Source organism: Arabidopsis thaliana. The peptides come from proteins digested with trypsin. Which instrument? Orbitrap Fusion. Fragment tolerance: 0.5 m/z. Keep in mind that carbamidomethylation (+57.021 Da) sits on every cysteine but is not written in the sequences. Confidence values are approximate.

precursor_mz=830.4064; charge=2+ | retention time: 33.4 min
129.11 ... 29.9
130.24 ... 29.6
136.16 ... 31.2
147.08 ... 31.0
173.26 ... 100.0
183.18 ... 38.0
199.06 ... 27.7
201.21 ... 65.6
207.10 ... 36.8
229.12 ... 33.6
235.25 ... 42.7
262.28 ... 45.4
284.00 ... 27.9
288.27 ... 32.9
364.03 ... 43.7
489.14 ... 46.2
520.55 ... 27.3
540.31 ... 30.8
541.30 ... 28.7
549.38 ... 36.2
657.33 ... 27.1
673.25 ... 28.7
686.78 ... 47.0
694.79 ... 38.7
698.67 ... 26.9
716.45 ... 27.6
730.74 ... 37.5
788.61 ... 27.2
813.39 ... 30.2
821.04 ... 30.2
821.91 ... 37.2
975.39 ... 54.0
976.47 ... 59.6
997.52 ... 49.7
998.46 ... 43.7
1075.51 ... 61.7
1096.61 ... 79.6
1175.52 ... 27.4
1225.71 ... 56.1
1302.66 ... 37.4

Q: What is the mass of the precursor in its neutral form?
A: 1658.798 Da, found by subtracting 1.00728 from the m/z and multiplying the difference by 2.

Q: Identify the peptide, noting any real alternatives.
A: SISFEVSKNQFMDK [high]

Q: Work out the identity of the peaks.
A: [(147.08, "y1"), (262.28, "y2"), (540.31, "y4"), (997.52, "y8"), (1096.61, "y9"), (1225.71, "y10"), (686.78, "y11 2+"), (730.74, "y12 2+"), (201.21, "b2"), (288.27, "b3"), (129.11, "y1-H2O"), (183.18, "b2-H2O"), (173.26, "a2")]